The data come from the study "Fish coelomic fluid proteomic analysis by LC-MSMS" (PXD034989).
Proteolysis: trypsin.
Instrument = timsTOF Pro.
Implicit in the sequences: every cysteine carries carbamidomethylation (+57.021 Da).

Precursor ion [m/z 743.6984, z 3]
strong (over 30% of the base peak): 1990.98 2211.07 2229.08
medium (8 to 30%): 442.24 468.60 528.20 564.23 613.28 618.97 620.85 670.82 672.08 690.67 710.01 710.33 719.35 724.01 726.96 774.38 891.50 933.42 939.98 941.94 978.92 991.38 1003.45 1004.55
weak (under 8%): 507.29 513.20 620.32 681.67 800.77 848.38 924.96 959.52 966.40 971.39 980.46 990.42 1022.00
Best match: THDFEGTNSHVLVQTTDLSK
Estimated confidence: 0.90
Alternatives: none close
Molecular formula: C95H149N27O35; Precursor mass error: +1.1 ppm; Observed mass: 2228.073 Da
Peak annotations: y_11++ 620.85, b_13-H2O++ 710.33, b_13++ 719.35, b_17-NH3++ 933.42, b_17++ 941.94, b_9-H2O+ 971.39, y_18+ 1990.98, prec+ 2229.08